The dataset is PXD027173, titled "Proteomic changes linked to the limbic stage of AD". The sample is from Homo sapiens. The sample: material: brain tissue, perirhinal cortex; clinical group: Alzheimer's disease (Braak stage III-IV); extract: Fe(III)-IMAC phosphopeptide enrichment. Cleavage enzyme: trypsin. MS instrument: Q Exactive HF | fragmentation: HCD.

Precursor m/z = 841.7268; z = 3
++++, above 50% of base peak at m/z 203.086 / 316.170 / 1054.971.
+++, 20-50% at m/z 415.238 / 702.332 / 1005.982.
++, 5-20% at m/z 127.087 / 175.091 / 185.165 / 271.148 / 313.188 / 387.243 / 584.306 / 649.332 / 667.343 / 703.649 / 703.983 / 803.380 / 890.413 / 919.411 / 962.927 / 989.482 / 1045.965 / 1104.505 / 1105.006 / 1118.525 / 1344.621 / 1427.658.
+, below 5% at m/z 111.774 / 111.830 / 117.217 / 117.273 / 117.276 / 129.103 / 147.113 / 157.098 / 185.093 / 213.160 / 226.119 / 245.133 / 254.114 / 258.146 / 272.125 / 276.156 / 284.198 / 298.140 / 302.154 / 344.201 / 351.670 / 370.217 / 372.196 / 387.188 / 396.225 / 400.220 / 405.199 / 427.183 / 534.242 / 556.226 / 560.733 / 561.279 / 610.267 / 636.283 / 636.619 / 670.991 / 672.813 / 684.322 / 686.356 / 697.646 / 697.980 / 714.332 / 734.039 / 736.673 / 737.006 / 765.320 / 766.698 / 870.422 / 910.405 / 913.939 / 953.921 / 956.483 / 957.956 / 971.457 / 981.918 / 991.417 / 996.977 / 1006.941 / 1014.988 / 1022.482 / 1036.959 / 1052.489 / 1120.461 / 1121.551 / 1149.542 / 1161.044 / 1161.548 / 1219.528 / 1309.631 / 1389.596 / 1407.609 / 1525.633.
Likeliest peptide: AMIVPSSPSKT(ph)PEEVSTPAEEEK (prob. 0.98)
Mass error: +3.4 ppm | From protein: Ankyrin-2 (ANK2, Q01484) | Protein positions: 3787-3809 | Organism: Homo sapiens | Precursor neutral mass: 2522.159 Da | Residues whose order the peaks leave open: A1-M2, P5-S6, P8-K10, P12-E13, P18-A19
Matched peaks: 316.170 [b3]; 1054.971 [y19++]; 203.086 [b2]; 1005.982 [y19-H3PO4++]; 702.332 [y6]; 415.238 [b4]; 1344.621 [y12]; 890.413 [y8]; 919.411 [y16++]; 584.306 [int. PSSPSK]; 175.091 [a2]; 387.243 [a4]; 1105.006 [y20++ isotope]; 1427.658 [y13-H3PO4]; 989.482 [y9]; 1045.965 [y19-H2O++]; 803.380 [y7]; 185.165 [int. IV-CO]; 962.927 [y17++]; 313.188 [int. PSK]; 1104.505 [y20++]; 1118.525 [y10]; 737.006 [y20+++ isotope]; 185.093 [int. PS]; 1161.548 [b11-H2O]; 272.125 [int. PSS]; 254.114 [int. PSS-H2O]; 276.156 [y2]; 684.322 [y6-H2O]; 405.199 [y3]; 672.813 [y12++]; 213.160 [int. IV]; 736.673 [y20+++]; 913.939 [y17-H3PO4++]; 129.103 [y1-H2O]; 714.332 [y13-H3PO4++]; 387.188 [y3-H2O]; 534.242 [y4]; 556.226 [int. PAEEE]; 157.098 [int. PS-CO]; 686.356 [b7]; 400.220 [int. SPSK]; 953.921 [y17-H2O++]; 427.183 [int. PAEE]; 344.201 [int. MIV]; 1161.044 [y21++]; 245.133 [int. MI]; 258.146 [y2-H2O]; 910.405 [y16-H2O++]; 351.670 [y6++]; 1525.633 [y13]; 147.113 [y1]; 298.140 [int. PAE]